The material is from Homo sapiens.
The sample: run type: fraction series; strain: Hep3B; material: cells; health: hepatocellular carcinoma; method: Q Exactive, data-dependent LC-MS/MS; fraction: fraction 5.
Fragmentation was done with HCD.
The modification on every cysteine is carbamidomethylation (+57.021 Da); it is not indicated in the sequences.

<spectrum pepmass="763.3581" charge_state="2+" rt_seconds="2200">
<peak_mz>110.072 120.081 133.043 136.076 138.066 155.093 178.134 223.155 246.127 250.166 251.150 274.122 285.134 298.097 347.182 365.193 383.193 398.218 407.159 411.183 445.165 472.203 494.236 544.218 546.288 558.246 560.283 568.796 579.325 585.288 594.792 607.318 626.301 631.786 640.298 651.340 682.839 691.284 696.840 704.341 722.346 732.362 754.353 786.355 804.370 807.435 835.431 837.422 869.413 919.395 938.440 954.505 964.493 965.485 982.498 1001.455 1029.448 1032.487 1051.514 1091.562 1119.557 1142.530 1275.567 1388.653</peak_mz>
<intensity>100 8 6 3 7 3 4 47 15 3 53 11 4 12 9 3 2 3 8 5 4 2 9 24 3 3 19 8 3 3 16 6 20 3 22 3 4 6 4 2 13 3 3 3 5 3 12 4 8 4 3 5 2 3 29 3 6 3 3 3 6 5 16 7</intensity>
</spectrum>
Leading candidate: HLNEIDLFHCID
Confidence: 0.99
Modified residues: only the fixed ones
Mass error: -1.0 ppm
Share of listed intensity explained: 81%
Cleavages seen: 11 of 11
Measured neutral mass: 1524.702 Da
Order not fixed by the main ion series: none
Peaks accounted for: [(110.072, "Imm-H"), (251.150, "b2"), (223.155, "a2"), (982.498, "b8"), (544.218, "y4"), (640.298, "b10^2"), (560.283, "b9^2"), (1275.567, "y10"), (246.127, "int CI-28"), (722.346, "b6"), (835.431, "b7"), (298.097, "int HC"), (274.122, "int CI"), (347.182, "b3-18"), (494.236, "b4"), (407.159, "y3"), (120.081, "Imm-F"), (1388.653, "y11"), (1119.557, "b9"), (691.284, "y5"), (133.043, "Imm-C(cam)"), (607.318, "b5"), (954.505, "a8"), (411.183, "int HCI"), (804.370, "y6"), (919.395, "y7"), (696.840, "b11^2"), (445.165, "int FHC"), (285.134, "int FH"), (365.193, "b3"), (579.325, "a5"), (398.218, "int LFH"), (1032.487, "y8"), (558.246, "int LFHC"), (754.353, "parent-18^2"), (807.435, "a7"), (631.786, "b10-17^2"), (786.355, "y6-18"), (1091.562, "a9"), (704.341, "b6-18"), (472.203, "int NEID"), (964.493, "b8-18")]